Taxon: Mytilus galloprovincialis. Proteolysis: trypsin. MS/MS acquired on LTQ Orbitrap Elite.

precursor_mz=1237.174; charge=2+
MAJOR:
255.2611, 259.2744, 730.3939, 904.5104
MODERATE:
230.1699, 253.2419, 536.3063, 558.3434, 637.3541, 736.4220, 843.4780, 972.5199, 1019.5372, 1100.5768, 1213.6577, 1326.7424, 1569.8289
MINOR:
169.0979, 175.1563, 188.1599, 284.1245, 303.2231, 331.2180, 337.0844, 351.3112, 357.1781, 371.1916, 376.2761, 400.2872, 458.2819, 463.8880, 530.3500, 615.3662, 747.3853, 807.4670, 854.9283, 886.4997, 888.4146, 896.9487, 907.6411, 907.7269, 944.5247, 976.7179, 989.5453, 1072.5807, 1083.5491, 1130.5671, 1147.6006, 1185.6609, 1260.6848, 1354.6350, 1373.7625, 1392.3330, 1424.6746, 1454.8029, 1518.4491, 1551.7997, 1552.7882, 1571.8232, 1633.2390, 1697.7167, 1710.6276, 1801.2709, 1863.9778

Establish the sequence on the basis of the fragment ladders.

From precursor m/z 1237.174 and charge 2+, the neutral mass comes to 2472.333 Da.

The y ions, taken from the C-terminus, build up from water plus a proton (19.018):
y1 376.2761: +357.2583 = K(+229.16)
y2 536.3063: +160.0302 = C(+57.02)
y3 637.3541: +101.0478 = T
y4 736.4220: +99.0679 = V
y5 807.4670: +71.0450 = A
y6 904.5104: +97.0434 = P
y7 1019.5372: +115.0268 = D
y8 1147.6006: +128.0634 = Q
y9 1260.6848: +113.0842 = L/I
y10 1373.7625: +113.0777 = L/I
End of the y ladder to MH+: 1099.58 = residues left unassigned

b-ion series, N-terminus onward, starting at 1.007 (a proton):
b1 331.2180: +330.2107 = T with the terminal +229.16
b3 558.3434: +227.1254 = a gap, perhaps A + R, or L/I + N, or Q + V
b4 615.3662: +57.0228 = G
b5 730.3939: +115.0277 = D
b6 843.4780: +113.0841 = L/I
b7 972.5199: +129.0419 = E
b8 1100.5768: +128.0569 = Q
b9 1213.6577: +113.0809 = L/I
b10 1326.7424: +113.0847 = L/I
b11 1454.8029: +128.0605 = Q
b12 1569.8289: +115.0260 = D

Partial sequence: [TMT6plex]-T(227.1254 Da)GDLEQLLQDPAVTC[Carbamidomethyl]K[TMT6plex]. I and L are not distinguished.

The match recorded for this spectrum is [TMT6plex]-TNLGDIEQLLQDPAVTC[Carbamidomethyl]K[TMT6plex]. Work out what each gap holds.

NL accounts for the 227.1254 gap (calc. 227.127).
The whole peptide comes to 2472.330 Da, against 2472.333 measured.

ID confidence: 0.99
Peak assignments: y6 904.51, b5 730.39, b8 1100.58, intact tag 230.17, b7 972.52, b12 1569.83, y3 637.35, b9 1213.66, b6 843.48, y7 1019.54, b10 1326.74, y4 736.42, y2 536.31, b3 558.34, y1 376.28, b1 331.22, y9 1260.68, a3 530.35, y10 1373.76, a8 1072.58, b11 1454.80, y8 1147.60, b4 615.37, a9 1185.66, y6-H2O 886.50, a7 944.52, y8-NH3 1130.57, a1 303.22, PA internal 169.10, b8-NH3 1083.55, LQD internal 357.18, IEQ internal 371.19, DPA internal 284.12, y5 807.47